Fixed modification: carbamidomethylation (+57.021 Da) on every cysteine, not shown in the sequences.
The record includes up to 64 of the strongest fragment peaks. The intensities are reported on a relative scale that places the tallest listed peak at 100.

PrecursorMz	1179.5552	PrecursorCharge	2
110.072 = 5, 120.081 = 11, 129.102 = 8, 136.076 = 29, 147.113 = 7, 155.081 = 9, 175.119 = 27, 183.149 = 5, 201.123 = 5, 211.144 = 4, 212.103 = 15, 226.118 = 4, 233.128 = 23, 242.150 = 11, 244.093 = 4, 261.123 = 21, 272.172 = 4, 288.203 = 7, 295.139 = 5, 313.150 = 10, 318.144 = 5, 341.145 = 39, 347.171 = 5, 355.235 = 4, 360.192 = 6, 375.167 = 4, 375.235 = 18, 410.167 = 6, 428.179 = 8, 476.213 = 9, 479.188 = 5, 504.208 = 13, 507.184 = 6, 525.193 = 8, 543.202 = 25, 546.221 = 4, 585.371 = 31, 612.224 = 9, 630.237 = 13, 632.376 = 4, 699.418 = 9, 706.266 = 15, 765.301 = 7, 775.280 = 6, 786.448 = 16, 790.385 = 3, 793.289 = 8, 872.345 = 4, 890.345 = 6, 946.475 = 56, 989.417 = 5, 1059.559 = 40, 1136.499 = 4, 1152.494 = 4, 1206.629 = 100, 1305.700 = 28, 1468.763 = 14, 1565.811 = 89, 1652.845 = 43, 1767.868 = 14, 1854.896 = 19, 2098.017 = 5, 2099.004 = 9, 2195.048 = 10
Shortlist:
#1 YPGGESDSPYVFICSNPISLR 0.99
PTMs: only the fixed ones; Calculated mass: 2357.0998 Da; Share of listed intensity explained: 85%; Bonds covered: 19 of 20; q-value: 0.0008; Neutral mass: 2357.096 Da; Residues the ladder does not order: P17-I18
Identified fragments:
  175.119 y1
  288.203 y2
  375.235 y3
  585.371 y5
  699.418 y6
  786.448 y7
  946.475 y8
  1059.559 y9
  1206.629 y10
  1305.700 y11
  1468.763 y12
  1565.811 y13
  1652.845 y14
  1767.868 y15
  1854.896 y16
  2195.048 y20
  261.123 b2
  318.144 b3
  375.167 b4
  504.208 b5
  706.266 b7
  793.289 b8
  890.345 b9
  1152.494 b11
  775.280 b8-H2O
  872.345 b9-H2O
  233.128 a2
  347.171 a4
  476.213 a5
  765.301 a8
  155.081 internal PG
  183.149 internal PI-CO
  201.123 internal IS
  211.144 internal PI
  212.103 internal NP
  244.093 internal GGE
  341.145 internal PGGE
  360.192 internal PYV
  428.179 internal PGGES
  543.202 internal PGGESD
  120.081 immonium F
  136.076 immonium Y

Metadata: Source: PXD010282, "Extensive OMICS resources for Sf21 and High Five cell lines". The study's record names Spodoptera frugiperda and Trichoplusia ni. Conditions of this sample: strain: Sf21; material: cells; extract: tryptic peptides, high pH reversed-phase prefractionated; method: MaxQuant Andromeda peak list, HCD FTMS. Peptides were generated by digestion with trypsin. The peak lists were processed by MaxQuant, which moves fragments of known charge to their 1+ m/z.